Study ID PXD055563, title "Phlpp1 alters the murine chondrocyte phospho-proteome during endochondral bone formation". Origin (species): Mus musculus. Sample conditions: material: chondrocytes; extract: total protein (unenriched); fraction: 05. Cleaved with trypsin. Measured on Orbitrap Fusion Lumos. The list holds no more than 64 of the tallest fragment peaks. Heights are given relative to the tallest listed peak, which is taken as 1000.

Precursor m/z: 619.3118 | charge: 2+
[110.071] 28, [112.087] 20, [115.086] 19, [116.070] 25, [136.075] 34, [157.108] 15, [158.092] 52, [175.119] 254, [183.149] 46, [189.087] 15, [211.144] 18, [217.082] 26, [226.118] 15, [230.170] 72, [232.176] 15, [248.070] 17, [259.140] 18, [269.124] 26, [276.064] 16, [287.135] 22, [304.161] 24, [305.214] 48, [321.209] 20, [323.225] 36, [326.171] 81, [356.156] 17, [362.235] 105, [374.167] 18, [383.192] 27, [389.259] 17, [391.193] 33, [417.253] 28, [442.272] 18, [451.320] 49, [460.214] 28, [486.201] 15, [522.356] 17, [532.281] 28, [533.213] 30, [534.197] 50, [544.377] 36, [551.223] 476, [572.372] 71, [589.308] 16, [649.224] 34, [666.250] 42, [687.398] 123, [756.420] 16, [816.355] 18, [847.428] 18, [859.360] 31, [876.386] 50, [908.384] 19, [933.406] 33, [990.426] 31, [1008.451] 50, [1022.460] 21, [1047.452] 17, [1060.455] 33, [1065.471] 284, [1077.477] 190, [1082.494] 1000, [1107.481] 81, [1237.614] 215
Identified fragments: y1 +R 175.119; y2 +E 304.161; y3 +S 391.193; y4 +C[Carbamidomethyl] 551.223; y5 +D 666.250; y7 +PL 876.386; b1 +[TMTpro]-G 362.235; b3 +PL 572.372; b4 +D 687.398; b5 +C[Carbamidomethyl] 847.428; y1-H2O 157.108; y1-NH3 158.092; y2-NH3 287.135; y3-NH3 374.167; y4-H2O 533.213; y4-NH3 534.197; y5-NH3 649.224; y7-NH3 859.360; a3 544.377; precursor 1237.614; int PLD 326.171; int PLDC[Carbamidomethyl] 486.201; imm(R-NH3) 112.087; cleaved tag 305.214
First choice: [TMTpro]-GPLDC[Carbamidomethyl]SER (confidence 99%)
PTMs: a TMTpro tag on the N-terminus and carbamidomethylation on C5 | Elemental formula: C44[13C]7H85N13[15N]2O18S | Calculated mass: 1236.6093 Da | Explained intensity: 43% | Taxon: Mus musculus | Precursor neutral mass: 1236.609 Da | Residues whose order the peaks leave open: P2-L3